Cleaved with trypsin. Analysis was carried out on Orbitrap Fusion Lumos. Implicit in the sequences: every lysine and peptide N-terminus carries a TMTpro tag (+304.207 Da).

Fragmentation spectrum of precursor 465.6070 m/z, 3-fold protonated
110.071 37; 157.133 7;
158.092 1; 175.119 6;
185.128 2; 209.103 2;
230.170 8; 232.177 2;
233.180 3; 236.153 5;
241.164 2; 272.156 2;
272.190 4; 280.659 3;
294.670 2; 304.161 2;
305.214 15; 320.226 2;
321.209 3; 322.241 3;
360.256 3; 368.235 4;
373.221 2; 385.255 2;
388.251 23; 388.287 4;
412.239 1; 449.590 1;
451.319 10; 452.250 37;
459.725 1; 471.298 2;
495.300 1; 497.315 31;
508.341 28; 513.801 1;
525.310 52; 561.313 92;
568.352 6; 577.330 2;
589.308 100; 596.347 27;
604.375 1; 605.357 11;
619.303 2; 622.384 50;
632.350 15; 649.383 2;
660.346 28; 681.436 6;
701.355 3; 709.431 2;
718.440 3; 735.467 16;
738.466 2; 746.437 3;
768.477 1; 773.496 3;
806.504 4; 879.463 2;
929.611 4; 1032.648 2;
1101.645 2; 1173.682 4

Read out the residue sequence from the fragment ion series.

The 3+ precursor ion, m/z 465.6070, has neutral mass 1393.799 Da.

y ladder, starting at 19.018 for water plus a proton, read from the C-terminus:
y1 451.319: +432.301 = K(+304.21)
y2 508.341: +57.022 = G
y3 622.384: +114.043 = N
y4 735.467: +113.083 = L/I
y5 806.504: +71.037 = A
From: last y ion; to: whole peptide (MH+); difference: 588.30 = a gap consistent with H + M(+15.99), after taking off the terminal +304.21

The b series goes from the N-terminus, and its starting value is a proton (1.007):
b1 452.250: +451.243 = M(+15.99) with the terminal +304.21
b2 589.308: +137.058 = H
b3 660.346: +71.038 = A

matched_peptide = M[Oxidation]HAINGK; calculated_mass = 1393.800 Da. Note that the steps do not separate L from I.

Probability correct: 99%
Marked peaks:
110.071  imm(H)
157.133  internal AI-28
185.128  internal AI
209.103  internal HA
305.214  intact tag
368.235  y4^2
451.319  y1
452.250  b1
508.341  y2
525.310  b2-64
561.313  a2
589.308  b2
596.347  b3-64
604.375  y3-18
605.357  y3-17
622.384  y3
632.350  a3
660.346  b3
709.431  b4-64
718.440  y4-17
735.467  y4
806.504  y5